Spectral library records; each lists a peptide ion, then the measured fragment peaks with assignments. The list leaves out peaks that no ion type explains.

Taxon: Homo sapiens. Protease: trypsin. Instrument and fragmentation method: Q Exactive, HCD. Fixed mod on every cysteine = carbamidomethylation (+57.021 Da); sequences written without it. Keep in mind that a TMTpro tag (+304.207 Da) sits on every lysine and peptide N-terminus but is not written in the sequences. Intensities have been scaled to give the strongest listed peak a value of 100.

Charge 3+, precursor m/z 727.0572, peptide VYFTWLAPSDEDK
102.0553(10) <Imm-E>|120.0809(64) <Imm-F>|136.0756(21) <Imm-Y>|141.1020(8) <AP-CO internal>|157.0971(15) <PS-CO internal>|159.0916(100) <Imm-W>
169.0970(8) <AP internal>|185.0919(13) <PS internal>|300.1187(9) <PSD internal>|305.2138(23) <tag ion>|376.2875(12) <a1>|404.2826(40) <b1>
451.3197(41) <y1>|497.7542(14) <y6++>|566.3463(19) <y2>|567.3459(37) <b2>|686.4165(7) <a3>|695.3879(13) <y3>
714.4133(33) <b3>|797.4515(41) <b4-H2O>|810.4151(14) <y4>|815.4625(66) <b4>|897.4483(18) <y5>|973.5464(10) <a5>
983.5312(8) <b5-H2O>|994.5003(27) <y6>|1001.5399(14) <b5>
Reliability: almost certain

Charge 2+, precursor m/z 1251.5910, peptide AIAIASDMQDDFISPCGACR
112.0870(6) <Imm-R-NH3>|120.0808(6) <Imm-F>|158.0925(4) <y1-NH3>|175.1185(20) <y1>|258.0897(5) <PC internal>|289.0953(6) <CGA internal>
305.2135(20) <tag ion>|315.1114(4) <PCG internal>|318.1222(8) <y2-NH3>|335.1493(5) <y2>|348.2557(33) <a1>|376.2506(100) <b1>
386.1476(9) <PCGA internal>|461.3392(12) <a2>|463.2067(10) <y4>|489.3343(57) <b2>|532.3765(6) <a3>|546.1792(4) <PCGAC internal>
560.3713(81) <b3>|645.4592(8) <a4>|673.4548(34) <b4>|703.2629(16) <y6-NH3>|720.2895(31) <y6>|744.4917(16) <b5>
790.2943(12) <y7-NH3>|807.3212(22) <y7>|831.5264(5) <b6>|920.4045(9) <y8>|946.5502(17) <b7>|1067.4731(76) <y9>
1182.5006(41) <y10>|1297.5188(6) <y11>|1435.7051(5) <b11>|1556.6256(31) <y13>|1671.6539(6) <y14>|1758.6888(9) <y15>
1829.7267(15) <y16>|1942.8115(5) <y17>|1943.8090(7) <y17 M+1>|2013.8481(10) <y18>|2126.9329(4) <y19>
Reliability: almost certain

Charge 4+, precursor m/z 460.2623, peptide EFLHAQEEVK
101.0712(3) <Imm-Q>|102.0552(30) <Imm-E>|110.0715(97) <Imm-H>|120.0808(12) <Imm-F>|181.1080(2) <HA-CO internal>|200.1028(6) <AQ internal>
209.1031(8) <HA internal>|226.1633(2) <y1++>|251.1502(3) <LH internal>|258.1083(2) <QE internal>|305.2139(18) <tag ion>|337.1614(3) <HAQ internal>
406.2615(3) <a1>|416.2374(47) <b4++>|434.2567(21) <b1>|451.3195(100) <y1>|451.7559(20) <b5++>|466.2041(2) <HAQE internal>
515.7853(20) <b6++>|550.3876(14) <y2>|553.3306(5) <a2>|571.7943(3) <b7-NH3++>|580.3059(11) <b7++>|581.3250(37) <b2>
644.8280(2) <b8++>|666.4136(10) <a3>|694.4087(78) <b3>|803.4727(4) <a4>|831.4678(8) <b4>|902.5065(3) <b5>
Reliability: almost certain

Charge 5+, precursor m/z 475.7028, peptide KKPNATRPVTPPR
112.0872(26) <Imm-R-NH3>|158.0926(15) <y1-NH3>|175.1189(100) <y1>|255.1453(13) <y2-NH3>|272.1716(20) <y2>|305.2140(50) <tag ion>
352.1981(37) <y3-NH3>|369.2245(51) <y3>|369.2605(29) <b1++>|390.6114(31) <b2+++>|470.2719(38) <y4>|603.3398(26) <y11++>
666.3931(90) <y6>|1188.6459(30) <y11-NH3>
Reliability: almost certain

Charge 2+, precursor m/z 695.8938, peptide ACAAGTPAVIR
112.0872(10) <Imm-R-NH3>|158.0923(14) <y1-NH3>|175.1189(100) <y1>|268.1655(35) <PAV internal>|271.1762(17) <y2-NH3>|288.2028(14) <y2>
303.1120(10) <CAA internal>|305.2139(27) <tag ion>|348.2563(18) <a1>|376.2513(39) <b1>|381.2490(9) <PAVI internal>|387.2714(7) <y3>
508.2866(7) <a2>|536.2817(19) <b2>|538.3337(24) <y5-NH3>|555.3611(43) <y5>|579.3261(7) <a3>|607.3190(26) <b3>
678.3557(21) <b4>|713.4304(21) <y7>|735.3779(27) <b5>|784.4666(21) <y8>|808.4307(10) <a6>|818.4155(15) <b6-H2O>
836.4249(38) <b6>|855.5050(22) <y9>|1004.5147(15) <b8>|1015.5353(33) <y10>
Reliability: almost certain